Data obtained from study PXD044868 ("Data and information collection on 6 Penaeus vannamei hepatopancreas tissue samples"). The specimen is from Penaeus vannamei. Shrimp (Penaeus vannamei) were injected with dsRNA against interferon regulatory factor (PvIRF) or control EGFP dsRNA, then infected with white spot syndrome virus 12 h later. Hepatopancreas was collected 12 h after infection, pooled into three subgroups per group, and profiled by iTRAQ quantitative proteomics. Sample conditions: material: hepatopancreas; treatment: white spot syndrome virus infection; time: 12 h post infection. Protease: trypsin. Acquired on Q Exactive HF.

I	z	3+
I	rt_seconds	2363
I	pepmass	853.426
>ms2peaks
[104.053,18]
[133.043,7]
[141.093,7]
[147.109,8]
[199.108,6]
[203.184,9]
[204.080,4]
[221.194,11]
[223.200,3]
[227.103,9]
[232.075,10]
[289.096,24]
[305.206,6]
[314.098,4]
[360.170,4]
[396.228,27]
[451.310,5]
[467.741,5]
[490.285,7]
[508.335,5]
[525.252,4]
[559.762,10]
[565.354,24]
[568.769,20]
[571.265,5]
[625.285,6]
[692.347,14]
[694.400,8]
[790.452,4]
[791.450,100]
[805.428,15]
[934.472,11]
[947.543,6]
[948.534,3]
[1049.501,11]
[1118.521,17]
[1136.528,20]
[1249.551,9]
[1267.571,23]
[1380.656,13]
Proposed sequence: [iTRAQ8plex]-GQSDIEDSMIC[Carbamidomethyl]AGVPEGGK[iTRAQ8plex] 99%
Mods: an iTRAQ 8-plex tag on the N-terminus, carbamidomethylation on C11 and an iTRAQ 8-plex tag on K19
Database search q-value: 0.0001
Fragment matches:
451.310,y1
508.335,y2
565.354,y3
694.400,y4
791.450,y5
396.228,y5++
947.543,y7
490.285,b2
692.347,b4
805.428,b5
934.472,b6
1049.501,b7
1136.528,b8
1267.571,b9
1380.656,b10
1118.521,b8-H2O
1249.551,b9-H2O
199.108,internal PE-CO
204.080,internal C[Carbamidomethyl]A-CO
227.103,internal PE
232.075,internal C[Carbamidomethyl]A
289.096,internal C[Carbamidomethyl]AG
104.053,M immonium
133.043,C(cam) immonium